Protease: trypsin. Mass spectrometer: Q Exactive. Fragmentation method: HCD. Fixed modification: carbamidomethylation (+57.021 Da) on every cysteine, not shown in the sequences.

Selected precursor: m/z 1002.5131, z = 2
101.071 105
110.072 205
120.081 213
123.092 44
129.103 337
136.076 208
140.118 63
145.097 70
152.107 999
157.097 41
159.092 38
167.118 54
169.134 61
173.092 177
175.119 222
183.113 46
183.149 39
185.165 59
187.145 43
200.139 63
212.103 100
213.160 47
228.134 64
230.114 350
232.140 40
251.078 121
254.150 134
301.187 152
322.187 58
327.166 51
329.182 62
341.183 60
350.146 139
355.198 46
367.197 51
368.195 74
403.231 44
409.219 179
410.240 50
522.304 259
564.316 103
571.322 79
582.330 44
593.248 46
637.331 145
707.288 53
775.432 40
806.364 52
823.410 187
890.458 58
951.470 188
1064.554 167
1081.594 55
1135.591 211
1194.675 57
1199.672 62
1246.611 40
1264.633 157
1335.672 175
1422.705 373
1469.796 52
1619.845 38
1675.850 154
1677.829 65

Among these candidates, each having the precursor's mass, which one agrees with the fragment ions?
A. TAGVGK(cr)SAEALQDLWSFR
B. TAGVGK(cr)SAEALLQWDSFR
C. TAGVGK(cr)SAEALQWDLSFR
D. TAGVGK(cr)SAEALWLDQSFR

C
Match counts for b and y ions: 15 for A, 14 for B, 17 for C and 14 for D.

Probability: 0.99
Fragment assignments:
m/z 175.119: y1 +R
m/z 322.187: y2 +F
m/z 409.219: y3 +S
m/z 522.304: y4 +L
m/z 637.331: y5 +D
m/z 823.410: y6 +W
m/z 951.470: y7 +Q
m/z 1064.554: y8 +L
m/z 1135.591: y9 +A
m/z 1264.633: y10 +E
m/z 1335.672: y11 +A
m/z 1422.705: y12 +S
m/z 1675.850: y14 +GK(cr)
m/z 173.092: b2 +TA
m/z 230.114: b3 +G
m/z 329.182: b4 +V
m/z 582.330: b6 +GK(cr)
m/z 212.103: b3-H2O
m/z 368.195: b5-H2O
m/z 564.316: b6-H2O
m/z 145.097: a2
m/z 301.187: a4
m/z 129.103: internal GV-CO
m/z 157.097: internal GV
m/z 228.134: internal AGV
m/z 254.150: internal GK(cr)
m/z 341.183: internal GK(cr)S
m/z 355.198: internal K(cr)SA
m/z 410.240: internal GVGK(cr)
m/z 101.071: Imm-Q
m/z 120.081: Imm-F
m/z 159.092: Imm-W